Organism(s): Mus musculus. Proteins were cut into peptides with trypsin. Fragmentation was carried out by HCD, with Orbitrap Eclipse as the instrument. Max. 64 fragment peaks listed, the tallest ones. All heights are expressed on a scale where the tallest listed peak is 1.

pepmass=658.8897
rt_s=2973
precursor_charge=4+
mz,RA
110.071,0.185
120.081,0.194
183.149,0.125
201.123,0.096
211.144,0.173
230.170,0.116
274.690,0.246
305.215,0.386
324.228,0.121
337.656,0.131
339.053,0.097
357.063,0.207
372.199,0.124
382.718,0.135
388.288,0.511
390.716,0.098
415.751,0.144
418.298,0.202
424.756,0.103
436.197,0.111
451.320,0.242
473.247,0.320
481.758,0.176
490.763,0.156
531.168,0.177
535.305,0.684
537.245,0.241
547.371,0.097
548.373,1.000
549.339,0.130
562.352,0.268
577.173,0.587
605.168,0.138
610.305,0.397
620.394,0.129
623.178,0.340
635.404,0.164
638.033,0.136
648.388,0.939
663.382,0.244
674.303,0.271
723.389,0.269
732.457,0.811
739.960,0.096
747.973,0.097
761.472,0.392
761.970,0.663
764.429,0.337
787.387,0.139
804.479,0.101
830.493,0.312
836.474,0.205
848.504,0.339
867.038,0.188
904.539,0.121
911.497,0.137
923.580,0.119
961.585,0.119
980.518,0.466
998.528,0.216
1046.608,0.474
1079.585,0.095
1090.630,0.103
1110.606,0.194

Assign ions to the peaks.
| m/z | ion |
|---|---|
| 436.20 | y4 |
| 537.25 | y5 +T |
| 674.30 | y6 +H |
| 337.66 | y6++ |
| 787.39 | y7 +L |
| 1110.61 | y10 +PLL |
| 836.47 | y12++ +EK(tmtpro) |
| 535.31 | b2 +(tmtpro)-TE |
| 648.39 | b3 +I |
| 761.47 | b4 +L |
| 848.50 | b5 +S |
| 961.59 | b6 +L |
| 1090.63 | b7 +E |
| 761.97 | b8++ +K(tmtpro) |
| 867.04 | b10++ +PL |
| 923.58 | b11++ +L |
| 372.20 | y4-CH4SO |
| 473.25 | y5-CH4SO |
| 610.31 | y6-CH4SO |
| 723.39 | y7-CH4SO |
| 1046.61 | y10-CH4SO |
| 804.48 | y12-CH4SO++ |
| 830.49 | b5-H2O |
| 620.39 | a3 |
| 324.23 | internal PLL |
| 110.07 | imm. H |
| 305.22 | cleaved tag |

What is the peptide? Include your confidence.
1) (tmtpro)-TEILSLEK(tmtpro)PLLLHTGM(ox)GR, 99%
Looks chimeric with: (tmtpro)-IMNTFSVM(ox)PSPK(tmtpro) [z=3] - y1 451.32, y2 548.37, b2 549.34, y3 635.40, b3 663.38, y4 732.46, b4 764.43, b5 911.50, b6 998.53